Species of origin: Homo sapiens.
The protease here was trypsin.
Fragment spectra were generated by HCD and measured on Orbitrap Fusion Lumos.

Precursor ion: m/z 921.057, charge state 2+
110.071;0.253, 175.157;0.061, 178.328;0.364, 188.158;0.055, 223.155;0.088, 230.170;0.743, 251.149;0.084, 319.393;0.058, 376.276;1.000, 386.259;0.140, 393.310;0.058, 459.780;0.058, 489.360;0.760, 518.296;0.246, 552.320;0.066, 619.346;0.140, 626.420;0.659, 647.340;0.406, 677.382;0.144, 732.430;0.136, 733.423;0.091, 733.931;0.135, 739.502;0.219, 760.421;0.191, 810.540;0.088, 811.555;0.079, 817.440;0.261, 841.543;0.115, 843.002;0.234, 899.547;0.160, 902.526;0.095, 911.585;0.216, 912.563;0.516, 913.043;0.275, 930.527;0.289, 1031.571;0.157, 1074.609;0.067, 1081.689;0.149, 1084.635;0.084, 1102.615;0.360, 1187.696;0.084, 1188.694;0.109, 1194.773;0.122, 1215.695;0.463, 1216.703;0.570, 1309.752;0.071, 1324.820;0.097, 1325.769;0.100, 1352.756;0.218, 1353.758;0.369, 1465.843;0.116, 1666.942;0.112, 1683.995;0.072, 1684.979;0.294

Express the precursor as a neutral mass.
The neutral mass is 1840.099 Da, from (m/z − 1.00728) × 2.

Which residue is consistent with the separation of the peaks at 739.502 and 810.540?
Delta = 71.038; match: alanine (A) (residue mass 71.037).

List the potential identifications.
1) C(+57.02)K(+229.16)ELGITALHIK(+229.16) (confidence 0.99)

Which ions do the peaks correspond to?
m/z 110.071: imm(H)
m/z 223.155: int LH-CO
m/z 230.170: whole tag
m/z 251.149: int LH
m/z 376.276: y1
m/z 489.360: y2
m/z 518.296: b2
m/z 619.346: a3
m/z 626.420: y3
m/z 647.340: b3
m/z 732.430: a4
m/z 733.423: b11++
m/z 733.931: b11++ iso1
m/z 739.502: y4
m/z 760.421: b4
m/z 810.540: y5
m/z 817.440: b5
m/z 911.585: y6
m/z 930.527: b6
m/z 1031.571: b7
m/z 1081.689: y8
m/z 1102.615: b8
m/z 1187.696: a9
m/z 1188.694: a9 iso1
m/z 1194.773: y9
m/z 1215.695: b9
m/z 1216.703: b9 iso1
m/z 1352.756: b10
m/z 1465.843: b11